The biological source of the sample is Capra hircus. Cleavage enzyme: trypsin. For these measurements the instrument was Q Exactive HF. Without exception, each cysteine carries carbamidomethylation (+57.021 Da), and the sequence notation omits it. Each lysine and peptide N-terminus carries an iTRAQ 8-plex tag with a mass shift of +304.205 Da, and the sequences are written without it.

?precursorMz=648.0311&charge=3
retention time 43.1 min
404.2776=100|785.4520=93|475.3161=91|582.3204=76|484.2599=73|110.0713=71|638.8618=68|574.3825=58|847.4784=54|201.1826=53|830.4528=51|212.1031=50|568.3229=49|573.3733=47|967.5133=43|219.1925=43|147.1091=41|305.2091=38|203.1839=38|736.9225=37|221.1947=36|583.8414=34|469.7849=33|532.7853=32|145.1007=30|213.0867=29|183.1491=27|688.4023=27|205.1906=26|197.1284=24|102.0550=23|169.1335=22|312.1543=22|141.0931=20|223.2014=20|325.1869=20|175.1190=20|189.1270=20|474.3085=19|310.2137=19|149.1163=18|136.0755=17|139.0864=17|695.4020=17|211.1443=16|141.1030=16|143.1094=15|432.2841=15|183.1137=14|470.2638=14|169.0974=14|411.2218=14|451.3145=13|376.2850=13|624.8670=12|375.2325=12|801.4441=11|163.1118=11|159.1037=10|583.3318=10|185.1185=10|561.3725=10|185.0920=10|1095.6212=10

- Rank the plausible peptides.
  VAVSADPNVPN(deam)VVVTR
Match confidence: 99%

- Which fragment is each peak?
  y1 175.12, y3 375.23, y4 474.31, y5 573.37, y6 688.40, y7 785.45, y10 1095.62, b1 404.28, b2 475.32, b3 574.38, b6 847.48, a1 376.29, VPN(deam) internal 312.15, VPN(deam)V internal 411.22

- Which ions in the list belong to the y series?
  y1, y3, y4, y5, y6, y7 and y10.

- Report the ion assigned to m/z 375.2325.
  The peak at m/z 375.2325 is assigned to y3, which represents the last 3 residues (VTR), charge 1+.

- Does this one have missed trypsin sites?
  Missed sites: 0.

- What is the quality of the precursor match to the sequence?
  Calculated m/z 648.0352 implies an error of -6.3 ppm.